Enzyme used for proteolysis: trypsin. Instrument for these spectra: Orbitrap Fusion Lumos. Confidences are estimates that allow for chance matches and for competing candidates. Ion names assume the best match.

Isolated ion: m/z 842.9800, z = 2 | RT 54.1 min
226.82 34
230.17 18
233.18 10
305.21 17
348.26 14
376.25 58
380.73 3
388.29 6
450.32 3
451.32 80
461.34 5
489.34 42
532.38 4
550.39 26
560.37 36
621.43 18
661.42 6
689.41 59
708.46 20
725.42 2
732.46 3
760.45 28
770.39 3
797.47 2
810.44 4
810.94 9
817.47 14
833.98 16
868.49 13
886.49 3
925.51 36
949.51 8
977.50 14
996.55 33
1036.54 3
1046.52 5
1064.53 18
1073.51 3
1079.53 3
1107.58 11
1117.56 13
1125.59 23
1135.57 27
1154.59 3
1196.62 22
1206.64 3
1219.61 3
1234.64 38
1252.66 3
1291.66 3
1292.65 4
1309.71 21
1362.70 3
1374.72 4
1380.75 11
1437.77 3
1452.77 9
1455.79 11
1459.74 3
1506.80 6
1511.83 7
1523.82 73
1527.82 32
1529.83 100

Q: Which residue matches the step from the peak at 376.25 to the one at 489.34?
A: The step is 113.09; leucine or isoleucine (L/I) has residue mass 113.08 and matches it.

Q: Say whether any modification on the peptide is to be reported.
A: Yes, record a TMTpro tag on the N-terminus, carbamidomethylation on C7 and a TMTpro tag on K11.

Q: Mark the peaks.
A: y1 at 451.32 | y2 at 550.39 | y3 at 621.43 | y4 at 708.46 | y5 at 868.49 | y6 at 925.51 | y7 at 996.55 | y8 at 1125.59 | y9 at 1196.62 | y10 at 1309.71 | b1 at 376.25 | b2 at 489.34 | b3 at 560.37 | b4 at 689.41 | b5 at 760.45 | b6 at 817.47 | b7 at 977.50 | b8 at 1064.53 | b9 at 1135.57 | b10 at 1234.64 | y8-H2O at 1107.58 | b8-H2O at 1046.52 | b9-H2O at 1117.56 | a1 at 348.26 | a2 at 461.34 | a3 at 532.38 | a4 at 661.42 | a5 at 732.46 | a7 at 949.51 | a8 at 1036.54 | a10 at 1206.64 | p-H2O 2+ at 833.98 | whole tag at 305.21

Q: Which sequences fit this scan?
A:
- (+304.21)-ALAEAGC(+57.02)SAVK(+304.21), 99%

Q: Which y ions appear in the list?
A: y1, y2, y3, y4, y5, y6, y7, y8, y9 and y10.

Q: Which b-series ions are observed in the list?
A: b1, b2, b3, b4, b5, b6, b7, b8, b9 and b10.

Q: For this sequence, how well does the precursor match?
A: The theoretical m/z is 842.9810, which gives an error of -1.2 ppm.

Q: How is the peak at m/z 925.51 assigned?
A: The m/z 925.51 peak is y6, meaning the last 6 residues (GCSAVK), charge 1+.